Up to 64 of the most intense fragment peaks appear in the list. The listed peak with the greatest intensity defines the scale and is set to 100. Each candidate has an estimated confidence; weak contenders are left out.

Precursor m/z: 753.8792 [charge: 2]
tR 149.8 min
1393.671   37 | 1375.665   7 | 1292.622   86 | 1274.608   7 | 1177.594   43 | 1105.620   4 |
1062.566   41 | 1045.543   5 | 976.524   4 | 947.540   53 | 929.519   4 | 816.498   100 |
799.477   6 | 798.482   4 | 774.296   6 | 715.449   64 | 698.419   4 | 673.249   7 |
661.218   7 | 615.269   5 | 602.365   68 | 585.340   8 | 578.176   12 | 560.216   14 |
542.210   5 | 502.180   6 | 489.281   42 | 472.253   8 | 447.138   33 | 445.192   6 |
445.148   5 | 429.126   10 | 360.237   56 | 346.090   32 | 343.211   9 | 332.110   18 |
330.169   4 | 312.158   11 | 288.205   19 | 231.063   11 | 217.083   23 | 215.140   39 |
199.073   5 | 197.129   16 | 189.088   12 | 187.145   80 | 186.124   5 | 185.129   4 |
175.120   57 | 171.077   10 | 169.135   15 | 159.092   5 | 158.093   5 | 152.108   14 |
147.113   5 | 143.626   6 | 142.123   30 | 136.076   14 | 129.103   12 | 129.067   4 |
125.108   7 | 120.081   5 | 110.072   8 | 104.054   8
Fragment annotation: 175.12 = y1 +R | 360.24 = y3 +GK | 489.28 = y4 +E | 602.37 = y5 +I | 715.45 = y6 +I | 816.50 = y7 +T | 947.54 = y8 +M | 1062.57 = y9 +D | 1177.59 = y10 +D | 1292.62 = y11 +D | 1393.67 = y12 +T | 215.14 = b2 +LT | 330.17 = b3 +D | 445.19 = b4 +D | 158.09 = y1-NH3 | 343.21 = y3-NH3 | 472.25 = y4-NH3 | 585.34 = y5-NH3 | 698.42 = y6-NH3 | 798.48 = y7-H2O | 799.48 = y7-NH3 | 1045.54 = y9-NH3 | 1274.61 = y11-H2O | 1375.67 = y12-H2O | 197.13 = b2-H2O | 312.16 = b3-H2O | 542.21 = b5-H2O | 673.25 = b6-H2O | 774.30 = b7-H2O | 187.15 = a2 | 186.12 = GK internal | 189.09 = TD-CO internal | 199.07 = TD-H2O internal | 217.08 = TD internal | 231.06 = DD internal | 332.11 = TDD internal | 346.09 = DDD internal | 447.14 = TDDD internal | 104.05 = immonium M
ID: LTDDDMTIIEGKR (secure, 99%)
PTMs: none | Formula: C62H107N17O24S | Calculated monoisotopic mass: 1505.7396 Da | Intensity explained: 82% | Cleavages seen: 11 of 12 | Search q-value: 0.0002 | Residues whose order the peaks leave open: G11-K12

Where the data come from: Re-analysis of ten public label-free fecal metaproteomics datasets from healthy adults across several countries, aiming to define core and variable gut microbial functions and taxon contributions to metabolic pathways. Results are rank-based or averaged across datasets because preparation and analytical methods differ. The sample: organism: human gut metagenome; material: feces; clinical group: healthy. The sample was digested using trypsin. Instrument = orbitrap; fragmentation = HCD.